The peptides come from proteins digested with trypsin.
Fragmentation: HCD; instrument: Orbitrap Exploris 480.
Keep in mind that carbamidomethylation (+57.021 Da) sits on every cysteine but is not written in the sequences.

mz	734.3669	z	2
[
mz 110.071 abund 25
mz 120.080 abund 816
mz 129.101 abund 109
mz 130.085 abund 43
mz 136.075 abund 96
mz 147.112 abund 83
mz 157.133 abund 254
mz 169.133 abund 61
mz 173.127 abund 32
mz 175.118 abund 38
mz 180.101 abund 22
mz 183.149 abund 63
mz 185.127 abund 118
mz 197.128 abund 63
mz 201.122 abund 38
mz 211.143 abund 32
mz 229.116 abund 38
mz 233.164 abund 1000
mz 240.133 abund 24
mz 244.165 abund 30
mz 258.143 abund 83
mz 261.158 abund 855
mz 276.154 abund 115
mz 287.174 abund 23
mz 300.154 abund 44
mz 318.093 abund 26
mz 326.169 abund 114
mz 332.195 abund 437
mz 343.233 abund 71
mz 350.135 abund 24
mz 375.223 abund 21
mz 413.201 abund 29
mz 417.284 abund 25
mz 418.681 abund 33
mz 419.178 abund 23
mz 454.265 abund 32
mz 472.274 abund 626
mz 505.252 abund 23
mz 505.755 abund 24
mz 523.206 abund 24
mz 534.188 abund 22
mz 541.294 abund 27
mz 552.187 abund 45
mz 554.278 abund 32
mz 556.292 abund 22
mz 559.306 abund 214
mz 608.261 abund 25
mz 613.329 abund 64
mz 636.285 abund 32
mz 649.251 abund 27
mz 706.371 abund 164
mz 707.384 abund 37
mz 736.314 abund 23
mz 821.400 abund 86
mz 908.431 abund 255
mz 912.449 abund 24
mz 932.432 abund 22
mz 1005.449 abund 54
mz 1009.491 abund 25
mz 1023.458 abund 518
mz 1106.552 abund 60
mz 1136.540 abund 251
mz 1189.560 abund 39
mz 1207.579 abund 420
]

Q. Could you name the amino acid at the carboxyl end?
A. Lysine, written K.

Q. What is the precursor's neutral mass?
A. 1466.719 Da [(m/z − 1.00728) × 2].

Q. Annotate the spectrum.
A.
147.11,y1 +K
276.15,y2 +E
375.22,y3 +V
472.27,y4 +P
559.31,y5 +S
706.37,y6 +F
821.40,y7 +D
908.43,y8 +S
1023.46,y9 +D
1136.54,y10 +I
1207.58,y11 +A
261.16,b2 +FL
332.20,b3 +A
129.10,y1-H2O
130.09,y1-NH3
258.14,y2-H2O
454.27,y4-H2O
541.29,y5-H2O
1005.45,y9-H2O
1189.56,y11-H2O
233.16,a2
157.13,int LA-CO
169.13,int PV-CO
185.13,int LA
197.13,int PV
201.12,int ID-CO
229.12,int ID
300.15,int AID
318.09,int DSD
326.17,int PVE
350.14,int SDF
413.20,int SPVE
120.08,imm. F

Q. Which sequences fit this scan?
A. FLAIDSDFSPVEK
Reliability: 0.99
Other contenders: none

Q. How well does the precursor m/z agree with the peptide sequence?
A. We calculate m/z 734.3719, so the error is -6.9 ppm.

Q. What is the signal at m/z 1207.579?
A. At m/z 1207.579 the ion is y11, which denotes the last 11 residues (AIDSDFSPVEK), charge 1+.